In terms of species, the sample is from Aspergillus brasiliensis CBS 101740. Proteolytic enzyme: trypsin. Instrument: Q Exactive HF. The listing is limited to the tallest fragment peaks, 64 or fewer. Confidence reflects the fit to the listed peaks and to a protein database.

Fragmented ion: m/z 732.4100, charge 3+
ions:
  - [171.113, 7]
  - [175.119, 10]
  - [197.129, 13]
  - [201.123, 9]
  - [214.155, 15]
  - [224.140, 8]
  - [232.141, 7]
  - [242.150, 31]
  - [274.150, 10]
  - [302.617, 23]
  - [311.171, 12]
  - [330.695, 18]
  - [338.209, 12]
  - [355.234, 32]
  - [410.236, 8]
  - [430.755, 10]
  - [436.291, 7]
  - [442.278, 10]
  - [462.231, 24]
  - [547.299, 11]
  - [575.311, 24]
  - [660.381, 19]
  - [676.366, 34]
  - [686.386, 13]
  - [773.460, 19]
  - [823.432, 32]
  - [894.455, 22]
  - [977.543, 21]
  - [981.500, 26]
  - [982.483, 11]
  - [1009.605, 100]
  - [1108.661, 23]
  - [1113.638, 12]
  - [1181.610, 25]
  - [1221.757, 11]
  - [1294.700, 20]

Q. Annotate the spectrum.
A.
internal GL	171.11
y1	175.12
internal IS	201.12
a3	214.16
b3-H2O	224.14
y2	232.14
b3	242.15
internal PGGV	311.17
y4	462.23
internal PGGVVH	547.30
y5	575.31
y6	676.37
y7	823.43
y19(2+)	977.54
y9	981.50
y11	1181.61
y12	1294.70

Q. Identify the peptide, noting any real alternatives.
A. AGLPGGVVHLISLSAFTITEGR [almost certain]

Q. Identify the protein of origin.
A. AB hydrolase-1 domain-containing protein (ASPBRDRAFT_45142, A0A1L9UDX2), residues 102 to 123.

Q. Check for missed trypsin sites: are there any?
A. Zero missed sites.

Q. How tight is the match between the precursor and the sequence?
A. Using the theoretical m/z of 732.4109, one obtains an error of -1.3 ppm.

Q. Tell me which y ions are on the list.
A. y1, y2, y4, y5, y6, y7, y9, y11, y12 and y19.